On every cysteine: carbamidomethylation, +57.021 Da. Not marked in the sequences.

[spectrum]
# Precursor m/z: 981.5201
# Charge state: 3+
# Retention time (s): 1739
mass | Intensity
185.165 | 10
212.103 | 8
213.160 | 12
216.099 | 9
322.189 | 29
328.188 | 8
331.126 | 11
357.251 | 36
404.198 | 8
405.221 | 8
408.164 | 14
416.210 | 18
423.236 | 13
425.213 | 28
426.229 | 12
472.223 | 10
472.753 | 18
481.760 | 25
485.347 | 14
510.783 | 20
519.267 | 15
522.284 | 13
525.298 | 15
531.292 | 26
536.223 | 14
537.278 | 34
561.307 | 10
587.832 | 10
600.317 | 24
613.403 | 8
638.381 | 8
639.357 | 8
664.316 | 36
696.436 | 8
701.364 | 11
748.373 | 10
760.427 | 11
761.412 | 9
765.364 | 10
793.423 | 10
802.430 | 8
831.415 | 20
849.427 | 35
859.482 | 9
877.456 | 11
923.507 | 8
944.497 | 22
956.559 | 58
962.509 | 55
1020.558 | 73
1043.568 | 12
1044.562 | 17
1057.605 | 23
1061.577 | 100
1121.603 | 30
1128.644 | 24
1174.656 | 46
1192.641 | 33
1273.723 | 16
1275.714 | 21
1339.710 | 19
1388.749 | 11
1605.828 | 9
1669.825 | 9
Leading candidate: IAHTNPNTLVIVDNTFATPYM[+15.9949]QKPLK
Assignment confidence: low
Could also be: LAHTNPNTLVIVDNTFATPYM[+15.9949]QKPLK (low)
Mass alone cannot separate the I and L versions.
Precursor neutral mass: 2941.538 Da
Marked peaks for the leading candidate: 185.17 (int LV-28), 212.10 (int NP), 213.16 (int LV), 216.10 (int TN), 322.19 (b(3)), 328.19 (int IVD), 331.13 (int DNT), 357.25 (y(3)), 404.20 (int M[+15.9949]QK), 405.22 (b(4)-18), 416.21 (b(8)-18(2+)), 423.24 (b(4)), 425.21 (b(8)(2+)), 472.75 (b(9)-18(2+)), 481.76 (b(9)(2+)), 485.35 (y(4)), 510.78 (y(8)(2+)), 519.27 (b(5)-18), 522.28 (b(10)-18(2+)), 531.29 (b(10)(2+)), 537.28 (b(5)), 561.31 (y(9)(2+)), 587.83 (b(11)(2+)), 613.40 (y(5)), 664.32 (int PYM[+15.9949]QK), 748.37 (b(7)), 793.42 (b(15)-18(2+)), 802.43 (b(15)(2+)), 831.42 (b(8)-18), 849.43 (b(8)), 923.51 (y(7)), 944.50 (b(9)-18), 956.56 (y(8)-64), 962.51 (b(9)), 1020.56 (y(8)), 1043.57 (b(10)-18), 1044.56 (b(10)-17), 1057.61 (y(9)-64), 1061.58 (b(10)), 1121.60 (y(9)), 1128.64 (y(10)-64), 1174.66 (b(11)), 1192.64 (y(10)), 1273.72 (b(12)), 1275.71 (y(11)-64), 1339.71 (y(11)), 1388.75 (b(13)), 1605.83 (y(14)-64), 1669.83 (y(14))

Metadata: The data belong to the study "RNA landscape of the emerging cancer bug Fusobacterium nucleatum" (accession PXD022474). Organism: Fusobacterium nucleatum subsp. nucleatum ATCC 23726. The sample: strain: ATCC 23726. Digested with trypsin. Tandem mass spectra were obtained on Orbitrap Fusion by means of HCD fragmentation.